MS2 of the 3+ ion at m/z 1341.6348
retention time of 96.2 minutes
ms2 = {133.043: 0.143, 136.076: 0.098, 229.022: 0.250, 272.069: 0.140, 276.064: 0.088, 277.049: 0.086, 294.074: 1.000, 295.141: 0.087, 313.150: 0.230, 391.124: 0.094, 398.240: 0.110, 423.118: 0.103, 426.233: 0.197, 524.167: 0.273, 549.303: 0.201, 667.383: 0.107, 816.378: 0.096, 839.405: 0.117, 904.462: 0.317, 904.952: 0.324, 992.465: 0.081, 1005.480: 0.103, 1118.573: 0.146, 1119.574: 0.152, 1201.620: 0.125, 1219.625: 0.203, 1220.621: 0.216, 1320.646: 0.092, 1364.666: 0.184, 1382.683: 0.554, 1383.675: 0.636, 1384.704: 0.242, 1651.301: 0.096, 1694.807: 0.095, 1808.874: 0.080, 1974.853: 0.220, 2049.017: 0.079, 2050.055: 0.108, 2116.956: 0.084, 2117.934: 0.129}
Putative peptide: KVYGTPETELTYPTNIVAAPLAEEEHVSSATSITEC[Carbamidomethyl]D
Confidence: 0.90
Molecular formula: C174H272N42O65S | Calculated monoisotopic mass: 4021.8990 Da | Error: -4.1 ppm | Bonds covered: 12 of 36 | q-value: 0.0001 | Species: Homo sapiens
Peaks accounted for:
  133.043 imm C(cam)
  136.076 imm Y
  276.064 y(2)-H2O
  294.074 y(2)
  295.141 internal PTN-H2O
  313.150 internal PTN
  398.240 internal NIVA
  423.118 y(3)
  426.233 internal PTNI
  524.167 y(4)
  549.303 b(5)
  839.405 b(15)-NH3++
  904.462 b(16)++
  1005.480 b(9)
  1118.573 b(10)
  1119.574 b(10) isotope
  1201.620 b(11)-H2O
  1219.625 b(11)
  1220.621 b(11) isotope
  1364.666 b(12)-H2O
  1382.683 b(12)
  1383.675 b(12) isotope
  1694.807 b(15)
  1974.853 y(18)
  2049.017 b(19)
  2116.956 y(20)

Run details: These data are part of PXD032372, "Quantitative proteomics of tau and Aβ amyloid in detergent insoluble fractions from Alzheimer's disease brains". The sample was sourced from Homo sapiens. The proteins underwent Lys-N digestion. These are HCD spectra acquired on Orbitrap Eclipse.